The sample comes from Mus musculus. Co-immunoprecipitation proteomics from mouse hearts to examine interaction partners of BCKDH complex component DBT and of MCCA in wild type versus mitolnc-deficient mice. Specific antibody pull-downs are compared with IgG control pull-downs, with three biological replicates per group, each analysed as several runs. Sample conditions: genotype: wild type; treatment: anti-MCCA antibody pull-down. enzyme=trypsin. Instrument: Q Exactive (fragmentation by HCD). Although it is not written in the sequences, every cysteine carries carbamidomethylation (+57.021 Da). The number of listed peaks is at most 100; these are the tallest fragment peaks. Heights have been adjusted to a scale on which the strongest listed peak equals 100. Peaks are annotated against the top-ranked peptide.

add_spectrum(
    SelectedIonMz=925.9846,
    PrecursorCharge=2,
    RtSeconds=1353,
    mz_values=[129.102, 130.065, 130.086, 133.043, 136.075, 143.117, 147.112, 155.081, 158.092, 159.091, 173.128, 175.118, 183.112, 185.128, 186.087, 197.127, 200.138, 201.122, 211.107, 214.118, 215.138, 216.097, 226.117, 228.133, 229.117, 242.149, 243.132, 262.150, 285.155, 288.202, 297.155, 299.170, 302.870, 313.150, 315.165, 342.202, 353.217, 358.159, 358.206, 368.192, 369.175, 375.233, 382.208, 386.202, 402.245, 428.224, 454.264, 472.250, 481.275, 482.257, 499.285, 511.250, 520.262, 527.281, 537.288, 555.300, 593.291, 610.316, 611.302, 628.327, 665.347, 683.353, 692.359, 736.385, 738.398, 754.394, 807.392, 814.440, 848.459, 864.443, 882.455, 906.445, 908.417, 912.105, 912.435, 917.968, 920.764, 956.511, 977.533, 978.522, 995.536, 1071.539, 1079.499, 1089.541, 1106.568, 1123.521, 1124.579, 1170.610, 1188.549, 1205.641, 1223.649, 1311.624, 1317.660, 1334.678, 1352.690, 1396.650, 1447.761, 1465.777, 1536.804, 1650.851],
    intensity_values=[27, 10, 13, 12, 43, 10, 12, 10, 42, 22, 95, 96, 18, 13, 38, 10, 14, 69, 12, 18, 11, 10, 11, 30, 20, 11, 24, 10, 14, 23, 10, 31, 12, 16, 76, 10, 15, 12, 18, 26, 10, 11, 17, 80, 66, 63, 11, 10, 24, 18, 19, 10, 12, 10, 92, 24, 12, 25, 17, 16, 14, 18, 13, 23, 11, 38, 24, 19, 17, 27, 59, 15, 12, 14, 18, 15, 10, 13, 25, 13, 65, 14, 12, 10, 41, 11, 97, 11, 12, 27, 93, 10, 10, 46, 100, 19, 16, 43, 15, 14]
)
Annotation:
m/z 175.118: y_1
m/z 288.202: y_2
m/z 402.245: y_3
m/z 555.300: y_4
m/z 683.353: y_5
m/z 754.394: y_6
m/z 882.455: y_7
m/z 995.536: y_8
m/z 1124.579: y_9
m/z 1223.649: y_10
m/z 1352.690: y_11
m/z 1465.777: y_12
m/z 1536.804: y_13
m/z 1650.851: y_14
m/z 201.122: b_2
m/z 315.165: b_3
m/z 386.202: b_4
m/z 499.285: b_5
m/z 628.327: b_6
m/z 158.092: y_1-17
m/z 537.288: y_4-18
m/z 1106.568: y_9-18
m/z 1205.641: y_10-18
m/z 1334.678: y_11-18
m/z 1447.761: y_12-18
m/z 183.112: b_2-18
m/z 297.155: b_3-18
m/z 368.192: b_4-18
m/z 369.175: b_4-17
m/z 481.275: b_5-18
m/z 482.257: b_5-17
m/z 610.316: b_6-18
m/z 611.302: b_6-17
m/z 173.128: a_2
m/z 358.206: a_4
m/z 185.128: AL internal
m/z 186.087: NA internal
m/z 200.138: NL-28 internal
m/z 211.107: EV-18 internal
m/z 214.118: VN internal
m/z 215.138: LE-28 internal
m/z 228.133: NL internal
m/z 229.117: EV internal
m/z 242.149: LQ internal
m/z 243.132: LE internal
m/z 285.155: VNA internal
m/z 299.170: NAL internal
m/z 342.202: LEV internal
m/z 358.159: EVE internal
Best candidate: TVNALEVELQAQH[Oxidation]NLR
ID confidence: 0.90
Elemental formula: C78H131N25O27 | Monoisotopic mass: 1849.9646 Da | Precursor error: -5.4 ppm | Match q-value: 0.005 | Order not fixed by the main ion series: T1-V2